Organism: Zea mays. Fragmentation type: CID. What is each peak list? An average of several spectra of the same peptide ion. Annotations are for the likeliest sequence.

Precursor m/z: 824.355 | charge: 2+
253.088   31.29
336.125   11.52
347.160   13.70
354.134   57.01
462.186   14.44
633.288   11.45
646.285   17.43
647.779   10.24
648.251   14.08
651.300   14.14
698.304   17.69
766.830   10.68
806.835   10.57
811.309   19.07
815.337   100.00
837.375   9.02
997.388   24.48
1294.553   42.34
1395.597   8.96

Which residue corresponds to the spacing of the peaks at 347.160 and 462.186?
Difference 115.026, in line with asparagine (N) with deamidation (residue mass 115.027).

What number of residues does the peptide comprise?
The peptide has 14 residues.

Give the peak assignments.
[(815.34, "precursor-H2O^2"), (354.13, "b3"), (1294.55, "y11"), (253.09, "b2"), (997.39, "y8"), (811.31, "y7"), (698.30, "y12^2"), (462.19, "y4"), (651.30, "b6"), (648.25, "y6"), (347.16, "y3"), (336.13, "b3-H2O"), (633.29, "b6-H2O"), (766.83, "y13^2"), (647.78, "y11^2"), (837.38, "b7"), (1395.60, "y12")]

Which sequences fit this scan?
1. DHTPTVWYADN[Deamidated]GDR, 99%

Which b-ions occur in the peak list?
b2, b3, b6 and b7.

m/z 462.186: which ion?
The ion y4 accounts for m/z 462.186: the last 4 residues (NGDR), charge 1+.